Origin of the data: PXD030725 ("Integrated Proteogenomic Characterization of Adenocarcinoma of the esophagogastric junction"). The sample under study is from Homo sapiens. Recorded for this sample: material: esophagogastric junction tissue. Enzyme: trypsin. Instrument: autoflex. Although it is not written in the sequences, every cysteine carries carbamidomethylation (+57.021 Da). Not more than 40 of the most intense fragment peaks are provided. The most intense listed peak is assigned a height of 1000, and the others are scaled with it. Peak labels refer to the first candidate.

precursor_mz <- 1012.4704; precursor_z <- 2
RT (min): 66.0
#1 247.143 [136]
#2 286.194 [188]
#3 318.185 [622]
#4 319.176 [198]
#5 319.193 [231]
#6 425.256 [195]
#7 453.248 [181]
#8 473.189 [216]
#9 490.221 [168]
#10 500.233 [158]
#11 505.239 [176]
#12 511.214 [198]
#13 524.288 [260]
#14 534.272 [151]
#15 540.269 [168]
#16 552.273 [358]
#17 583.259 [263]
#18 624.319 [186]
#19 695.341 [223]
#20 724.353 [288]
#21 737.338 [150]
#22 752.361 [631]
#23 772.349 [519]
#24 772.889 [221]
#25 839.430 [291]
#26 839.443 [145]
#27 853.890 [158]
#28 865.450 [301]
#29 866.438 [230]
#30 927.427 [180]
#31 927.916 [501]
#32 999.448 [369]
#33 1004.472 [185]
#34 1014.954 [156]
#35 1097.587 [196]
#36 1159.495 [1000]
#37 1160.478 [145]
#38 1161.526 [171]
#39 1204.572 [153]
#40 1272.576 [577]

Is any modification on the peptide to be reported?
No modifications to list.

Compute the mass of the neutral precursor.
With 1.00728 as the proton mass, (m/z − 1.00728) × 2 = 2022.926 Da.

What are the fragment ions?
247.143 [int. VF] | 318.185 [b3] | 425.256 [y3] | 500.233 [y8^2+] | 524.288 [a5] | 534.272 [b5-18] | 552.273 [b5] | 752.361 [b7] | 772.349 [y13^2+] | 839.443 [y7] | 853.890 [y14^2+] | 865.450 [b8] | 927.427 [y15^2+] | 1159.495 [y9] | 1272.576 [y10]

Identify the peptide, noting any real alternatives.
AVFYAAEICCGLEDLHR
Chance of being right: 99%
Other possibilities: none

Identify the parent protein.
G protein-coupled receptor kinase 6 (GRK6, P43250), residues 288 to 304.

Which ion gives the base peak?
mz=1159.495; ion=y9; description=the last 9 residues (CCGLEDLHR), charge 1+